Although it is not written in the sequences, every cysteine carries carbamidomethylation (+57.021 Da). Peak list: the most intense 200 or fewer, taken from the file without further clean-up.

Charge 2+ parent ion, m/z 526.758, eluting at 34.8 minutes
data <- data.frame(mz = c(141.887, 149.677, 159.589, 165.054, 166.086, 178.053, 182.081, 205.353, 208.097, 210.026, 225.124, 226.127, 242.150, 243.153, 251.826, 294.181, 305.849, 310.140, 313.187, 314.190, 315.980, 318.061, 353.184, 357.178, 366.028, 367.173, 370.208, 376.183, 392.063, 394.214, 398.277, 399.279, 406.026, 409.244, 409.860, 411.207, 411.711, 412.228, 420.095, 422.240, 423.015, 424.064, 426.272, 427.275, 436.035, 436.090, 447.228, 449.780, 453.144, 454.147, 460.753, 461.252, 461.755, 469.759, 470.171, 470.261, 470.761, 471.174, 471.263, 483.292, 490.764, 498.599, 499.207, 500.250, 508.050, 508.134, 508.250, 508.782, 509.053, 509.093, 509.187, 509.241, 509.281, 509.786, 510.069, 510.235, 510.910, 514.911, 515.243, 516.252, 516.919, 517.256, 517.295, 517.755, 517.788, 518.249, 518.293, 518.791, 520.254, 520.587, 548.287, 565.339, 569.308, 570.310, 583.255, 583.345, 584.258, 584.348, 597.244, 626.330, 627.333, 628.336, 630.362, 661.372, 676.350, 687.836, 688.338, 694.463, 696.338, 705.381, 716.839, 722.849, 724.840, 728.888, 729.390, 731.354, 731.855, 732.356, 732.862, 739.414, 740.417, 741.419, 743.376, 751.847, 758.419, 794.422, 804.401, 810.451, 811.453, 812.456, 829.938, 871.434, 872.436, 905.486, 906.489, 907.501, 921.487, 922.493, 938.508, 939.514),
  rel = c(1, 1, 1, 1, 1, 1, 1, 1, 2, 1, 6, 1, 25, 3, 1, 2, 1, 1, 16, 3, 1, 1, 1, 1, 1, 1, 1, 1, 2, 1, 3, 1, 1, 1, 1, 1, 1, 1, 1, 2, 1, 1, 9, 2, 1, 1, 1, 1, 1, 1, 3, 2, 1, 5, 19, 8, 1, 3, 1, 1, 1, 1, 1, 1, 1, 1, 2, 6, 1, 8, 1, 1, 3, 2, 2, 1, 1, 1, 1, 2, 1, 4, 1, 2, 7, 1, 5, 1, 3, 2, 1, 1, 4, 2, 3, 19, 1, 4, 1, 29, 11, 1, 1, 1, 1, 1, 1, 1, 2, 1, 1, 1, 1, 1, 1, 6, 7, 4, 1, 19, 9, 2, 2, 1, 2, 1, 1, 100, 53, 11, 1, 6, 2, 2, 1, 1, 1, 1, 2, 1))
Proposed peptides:
1. VAGELLCQY | 99%
Mods: only the fixed ones
Elemental formula: C46H73N11O15S
Theoretical neutral mass: 1051.5008 Da
Bonds covered: 5 of 8
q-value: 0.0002
From protein: Uncharacterized epimerase/dehydratase SAV0553 (SAV0553, Q99W56)
Position in protein: 147-155
Termini: one end was not made by the enzyme
Order not fixed by the main ion series: V1-E4
Assignments: y1+ = 182.081, y2+ = 310.140, b4+ = 357.178, y3-NH3+ = 453.144, y3+ = 470.171, b5+ = 470.261, y3+ M+1 = 471.174, b5+ M+1 = 471.263, p-NH3++ = 518.249, b6-H2O+ = 565.339, y4+ = 583.255, b6+ = 583.345, y4+ M+1 = 584.258, b6+ M+1 = 584.348, y5+ = 696.338, b7+ = 743.376, b8+ = 871.434, b8+ M+1 = 872.436

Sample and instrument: Source organism: Staphylococcus aureus. Sample conditions: strain: USA300 JE2; material: cells; medium: tryptic soy agar with 100 mM MgCl2; time: 24 h growth; extract: streptavidin enrichment of probe-labelled proteins. Proteins were digested with trypsin. The spectra come from LTQ Orbitrap, and fragmentation was by CID.